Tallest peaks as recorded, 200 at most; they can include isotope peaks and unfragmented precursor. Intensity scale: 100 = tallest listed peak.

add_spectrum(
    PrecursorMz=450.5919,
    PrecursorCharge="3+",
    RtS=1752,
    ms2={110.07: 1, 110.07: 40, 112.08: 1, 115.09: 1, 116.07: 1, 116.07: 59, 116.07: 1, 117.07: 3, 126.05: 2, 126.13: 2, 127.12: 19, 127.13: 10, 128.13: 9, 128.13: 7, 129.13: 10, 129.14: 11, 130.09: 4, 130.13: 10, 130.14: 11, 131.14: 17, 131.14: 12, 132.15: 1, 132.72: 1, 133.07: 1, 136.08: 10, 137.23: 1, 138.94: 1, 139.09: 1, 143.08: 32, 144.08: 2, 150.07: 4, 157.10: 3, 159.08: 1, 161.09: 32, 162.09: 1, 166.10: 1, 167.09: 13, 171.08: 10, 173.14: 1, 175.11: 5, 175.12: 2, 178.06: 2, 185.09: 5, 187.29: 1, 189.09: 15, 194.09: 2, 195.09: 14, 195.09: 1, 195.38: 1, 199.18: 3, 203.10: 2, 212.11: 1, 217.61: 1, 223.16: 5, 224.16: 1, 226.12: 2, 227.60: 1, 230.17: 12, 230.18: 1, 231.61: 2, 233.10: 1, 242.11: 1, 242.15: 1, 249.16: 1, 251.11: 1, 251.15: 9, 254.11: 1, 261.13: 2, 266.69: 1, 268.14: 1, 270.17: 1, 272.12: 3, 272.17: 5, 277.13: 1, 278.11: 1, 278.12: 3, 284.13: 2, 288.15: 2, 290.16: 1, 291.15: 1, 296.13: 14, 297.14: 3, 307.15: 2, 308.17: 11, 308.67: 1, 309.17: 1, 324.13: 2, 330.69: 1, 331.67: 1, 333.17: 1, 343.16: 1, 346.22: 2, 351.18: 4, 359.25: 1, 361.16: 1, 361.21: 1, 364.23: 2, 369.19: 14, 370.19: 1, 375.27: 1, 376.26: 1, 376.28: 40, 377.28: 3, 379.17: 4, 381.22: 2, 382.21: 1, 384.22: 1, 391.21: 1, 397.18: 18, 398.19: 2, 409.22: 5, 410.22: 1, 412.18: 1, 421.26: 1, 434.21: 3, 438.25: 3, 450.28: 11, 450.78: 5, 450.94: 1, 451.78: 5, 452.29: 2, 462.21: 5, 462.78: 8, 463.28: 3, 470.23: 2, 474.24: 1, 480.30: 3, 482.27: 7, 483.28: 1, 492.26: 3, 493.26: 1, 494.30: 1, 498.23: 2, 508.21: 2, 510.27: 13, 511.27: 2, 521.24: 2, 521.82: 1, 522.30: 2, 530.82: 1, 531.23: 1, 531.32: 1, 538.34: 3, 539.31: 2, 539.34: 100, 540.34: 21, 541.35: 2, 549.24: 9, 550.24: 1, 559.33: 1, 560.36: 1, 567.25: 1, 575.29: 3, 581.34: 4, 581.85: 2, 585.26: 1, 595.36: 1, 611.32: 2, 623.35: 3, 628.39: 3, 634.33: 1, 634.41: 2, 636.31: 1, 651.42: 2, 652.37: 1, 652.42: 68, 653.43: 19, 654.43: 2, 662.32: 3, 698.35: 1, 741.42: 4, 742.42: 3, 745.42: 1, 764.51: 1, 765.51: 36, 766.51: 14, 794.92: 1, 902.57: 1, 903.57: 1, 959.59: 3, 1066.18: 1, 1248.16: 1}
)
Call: STTTGHLIYK[TMT6plex]
P(correct): 0.99
Elemental formula: C58[13C]4H101N14[15N]O18
Calculated monoisotopic mass: 1348.7554 Da
Intensity explained: 67%
Bond coverage: 8 of 9
Neutral mass: 1348.754 Da
Peaks accounted for:
* 110.07 = immonium H
* 126.13 = reporter
* 127.12 = reporter
* 127.13 = reporter
* 128.13 = reporter
* 128.13 = reporter
* 129.13 = reporter
* 129.14 = reporter
* 130.13 = reporter
* 130.14 = reporter
* 131.14 = reporter
* 131.14 = reporter
* 132.15 = reporter+i
* 136.08 = immonium Y
* 159.08 = internal-TG
* 161.09 = a2
* 162.09 = a2+i
* 167.09 = internal-GH-CO
* 171.08 = b2-H2O
* 175.11 = internal-TT-CO
* 185.09 = internal-TT-H2O
* 189.09 = b2
* 195.09 = internal-GH
* 203.10 = internal-TT
* 223.16 = internal-HL-CO
* 224.16 = internal-HL-CO+i
* 230.17 = intact tag
* 251.15 = internal-HL
* 270.17 = y2^2
* 272.12 = b3-H2O
* 278.12 = internal-TGH-H2O
* 284.13 = b6-H2O^2
* 296.13 = internal-TGH
* 297.14 = internal-TGH+i
* 308.17 = internal-GHL
* 309.17 = internal-GHL+i
* 359.25 = y1-NH3
* 364.23 = internal-HLI
* 376.28 = y1
* 377.28 = y1+i
* 397.18 = internal-TTGH
* 398.19 = internal-TTGH+i
* 409.22 = internal-TGHL
* 410.22 = internal-TGHL+i
* 421.26 = internal-GHLI
* 480.30 = y6^2
* 521.82 = y7-H2O^2
* 530.82 = y7^2
* 531.32 = y7^2+i
* 539.34 = y2
* 540.34 = y2+i
* 541.35 = y2+2i
* 567.25 = b6-H2O
* 581.34 = y8^2
* 581.85 = y8^2+i
* 585.26 = b6
* 623.35 = y9-NH3^2
* 634.41 = y3-H2O
* 652.42 = y3
* 653.43 = y3+i
* 654.43 = y3+2i
* 698.35 = b7
* 765.51 = y4
* 766.51 = y4+i
* 902.57 = y5
* 903.57 = y5+i
* 959.59 = y6

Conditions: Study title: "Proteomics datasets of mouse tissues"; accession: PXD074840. The sample was obtained from Mus musculus. Sample details: strain: C57BL/6N; sex: male and female mixed in TMT set. Protease used: trypsin. Fragmentation was carried out by HCD, with Orbitrap Exploris 240 as the instrument.